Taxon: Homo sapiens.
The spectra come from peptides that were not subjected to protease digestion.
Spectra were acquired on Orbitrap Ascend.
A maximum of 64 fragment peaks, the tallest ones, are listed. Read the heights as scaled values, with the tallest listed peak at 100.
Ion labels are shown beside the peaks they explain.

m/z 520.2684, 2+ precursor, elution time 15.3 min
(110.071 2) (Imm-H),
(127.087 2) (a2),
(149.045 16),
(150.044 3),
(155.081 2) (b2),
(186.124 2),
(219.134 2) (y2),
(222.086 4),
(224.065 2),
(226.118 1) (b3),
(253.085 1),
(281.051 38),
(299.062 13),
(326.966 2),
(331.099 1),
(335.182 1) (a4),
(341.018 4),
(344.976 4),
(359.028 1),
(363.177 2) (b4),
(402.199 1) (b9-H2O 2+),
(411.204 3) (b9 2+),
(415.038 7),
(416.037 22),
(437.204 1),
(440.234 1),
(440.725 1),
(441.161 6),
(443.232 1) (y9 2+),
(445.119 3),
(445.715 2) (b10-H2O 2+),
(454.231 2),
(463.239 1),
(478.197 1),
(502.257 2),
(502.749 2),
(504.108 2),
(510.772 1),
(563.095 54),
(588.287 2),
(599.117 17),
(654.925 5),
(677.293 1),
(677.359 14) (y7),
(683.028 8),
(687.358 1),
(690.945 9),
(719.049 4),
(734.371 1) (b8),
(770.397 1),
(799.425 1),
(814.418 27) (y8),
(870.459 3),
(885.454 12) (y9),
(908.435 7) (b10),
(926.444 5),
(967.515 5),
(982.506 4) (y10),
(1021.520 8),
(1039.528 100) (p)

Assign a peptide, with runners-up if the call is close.
GPAHGRSASSL (prob. 0.99)

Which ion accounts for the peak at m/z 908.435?
The peak at m/z 908.435 is assigned to b10, which represents the first 10 residues (GPAHGRSASS), charge 1+.

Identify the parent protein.
Uncharacterized bromodomain-containing protein 10 (BRD10, Q5HYC2), residues 40 to 50.